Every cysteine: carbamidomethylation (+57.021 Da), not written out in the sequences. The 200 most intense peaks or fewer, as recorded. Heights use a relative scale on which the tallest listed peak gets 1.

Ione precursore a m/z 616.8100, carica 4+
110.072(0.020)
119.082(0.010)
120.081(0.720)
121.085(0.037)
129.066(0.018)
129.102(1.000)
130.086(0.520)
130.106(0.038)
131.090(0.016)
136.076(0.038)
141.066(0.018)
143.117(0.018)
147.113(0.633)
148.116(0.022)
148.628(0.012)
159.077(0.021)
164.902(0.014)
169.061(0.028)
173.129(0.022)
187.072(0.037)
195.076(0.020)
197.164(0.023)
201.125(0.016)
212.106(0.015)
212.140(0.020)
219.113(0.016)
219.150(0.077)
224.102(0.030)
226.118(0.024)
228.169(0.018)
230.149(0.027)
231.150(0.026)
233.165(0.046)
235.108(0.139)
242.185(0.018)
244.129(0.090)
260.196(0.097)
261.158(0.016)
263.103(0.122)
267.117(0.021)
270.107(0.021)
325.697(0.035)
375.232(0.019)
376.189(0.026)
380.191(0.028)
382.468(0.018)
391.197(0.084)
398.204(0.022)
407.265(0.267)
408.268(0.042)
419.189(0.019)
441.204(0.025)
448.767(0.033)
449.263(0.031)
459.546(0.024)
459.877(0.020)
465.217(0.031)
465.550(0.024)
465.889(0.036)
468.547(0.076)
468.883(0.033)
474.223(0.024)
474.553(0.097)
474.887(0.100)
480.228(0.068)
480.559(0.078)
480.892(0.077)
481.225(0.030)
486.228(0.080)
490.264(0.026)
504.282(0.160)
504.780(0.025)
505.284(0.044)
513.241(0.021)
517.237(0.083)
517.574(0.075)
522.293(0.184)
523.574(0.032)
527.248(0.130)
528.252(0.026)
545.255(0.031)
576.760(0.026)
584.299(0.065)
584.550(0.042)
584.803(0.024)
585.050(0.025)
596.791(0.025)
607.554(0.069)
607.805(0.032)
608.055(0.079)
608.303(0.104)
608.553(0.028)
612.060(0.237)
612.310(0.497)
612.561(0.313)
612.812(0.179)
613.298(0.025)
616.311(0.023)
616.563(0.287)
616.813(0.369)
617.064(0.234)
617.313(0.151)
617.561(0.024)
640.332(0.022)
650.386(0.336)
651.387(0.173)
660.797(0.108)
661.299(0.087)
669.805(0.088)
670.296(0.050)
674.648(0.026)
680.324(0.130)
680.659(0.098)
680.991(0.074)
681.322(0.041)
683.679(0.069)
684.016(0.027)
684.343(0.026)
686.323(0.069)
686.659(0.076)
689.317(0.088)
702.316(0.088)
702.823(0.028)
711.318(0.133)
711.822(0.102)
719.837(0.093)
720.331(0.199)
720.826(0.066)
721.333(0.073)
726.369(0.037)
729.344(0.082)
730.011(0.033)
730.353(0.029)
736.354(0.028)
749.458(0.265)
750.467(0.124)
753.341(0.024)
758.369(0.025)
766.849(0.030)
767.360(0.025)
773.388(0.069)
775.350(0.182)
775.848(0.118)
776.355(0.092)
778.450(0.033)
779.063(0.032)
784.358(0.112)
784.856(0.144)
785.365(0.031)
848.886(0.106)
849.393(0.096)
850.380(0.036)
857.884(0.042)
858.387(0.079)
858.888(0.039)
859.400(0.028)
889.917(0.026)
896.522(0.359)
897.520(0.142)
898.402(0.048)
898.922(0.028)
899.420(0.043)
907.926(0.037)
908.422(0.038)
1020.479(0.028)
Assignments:
| m/z | ion |
|---|---|
| 129.102 | y1-18 |
| 120.081 | imm. F |
| 147.113 | y1 |
| 130.086 | y1-17 |
| 612.310 | prec-17^4 |
| 616.813 | prec^4 iso1 |
| 896.522 | y7 |
| 650.386 | y5 |
| 612.561 | prec-17^4 iso1 |
| 616.563 | prec^4 |
| 407.265 | y3 |
| 749.458 | y6 |
| 612.060 | prec-18^4 |
| 617.064 | prec^4 iso2 |
| 720.331 | b13^2 |
| 522.293 | y4 |
| 775.350 | b14-18^2 |
| 612.812 | prec-17^4 iso2 |
| 651.387 | y5 iso1 |
| 504.282 | y4-18 |
| 617.313 | prec^4 iso3 |
| 784.856 | b14^2 iso1 |
| 897.520 | y7 iso1 |
| 235.108 | internal DF-28 |
| 711.318 | b13-18^2 |
| 527.248 | b5-18 |
| 750.467 | y6 iso1 |
| 263.103 | internal DF |
| 775.848 | b14-18^2 iso1 |
| 784.358 | b14^2 |
| 660.797 | b12-18^2 |
| 848.886 | b15-18^2 |
| 711.822 | b13-18^2 iso1 |
| 260.196 | y2 |
| 849.393 | b15-18^2 iso1 |
| 776.355 | b14-18^2 iso2 |
| 244.129 | internal KD |
| 669.805 | b12^2 |
| 661.299 | b12-18^2 iso1 |
| 391.197 | internal KDF |
| 858.387 | b15^2 iso1 |
| 480.559 | b13^3 |
| 480.892 | b13^3 iso1 |
| 686.659 | b18^3 iso1 |
| 686.323 | b18^3 |
| 480.228 | internal AHDR |
| 584.299 | y20^4 |
| 233.165 | internal FL-28 |
| 505.284 | y4-18 iso1 |
| 899.420 | b16-17^2 iso1 |
| 857.884 | b15^2 |
| 584.550 | y20^4 iso1 |
| 408.268 | y3 iso1 |
| 858.888 | b15^2 iso2 |
| 130.106 | y1-18 iso1 |
| 121.085 | imm. F iso1 |
| 187.072 | b2 |
| 850.380 | b8-18 |
| 325.697 | y5^2 |
| 448.767 | y7^2 |
| 545.255 | b5 |
| 481.225 | b13^3 iso2 |
| 898.922 | b16-17^2 |
| 1020.479 | b18-17^2 |
| 169.061 | b2-18 |
| 230.149 | internal TK |
| 376.189 | internal DFL |
| 490.264 | internal FVKD |
| 528.252 | b5-18 iso1 |
| 585.050 | y20^4 iso3 |
| 584.803 | y20^4 iso2 |
| 640.332 | y16^3 |
| 398.204 | b4-18 |
| 148.116 | y1 iso1 |
| 270.107 | b3-18 |
| 159.077 | a2 |
| 212.140 | internal TK-18 |
| 110.072 | imm. H |
| 375.232 | y6^2 |
| 228.169 | internal VK |
| 242.185 | y2-18 |
| 261.158 | internal FL |
| 131.090 | y1-17 iso1 |
Best match: EGTKEAHDRAENTQFVKDFLK selected as M+1 (low, 60%); else EGTKEAHDRAENTQ[Deamidated]FVKDFLK (very low, 20%); else EGTKEAHDRAEN[Deamidated]TQFVKDFLK (very low, 10%)
Source protein: Heme oxygenase 2 (HMOX2, P30519) | Protein's organism: Homo sapiens

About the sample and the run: Sample organism: Homo sapiens. Digestion: trypsin. Fragmentation = HCD.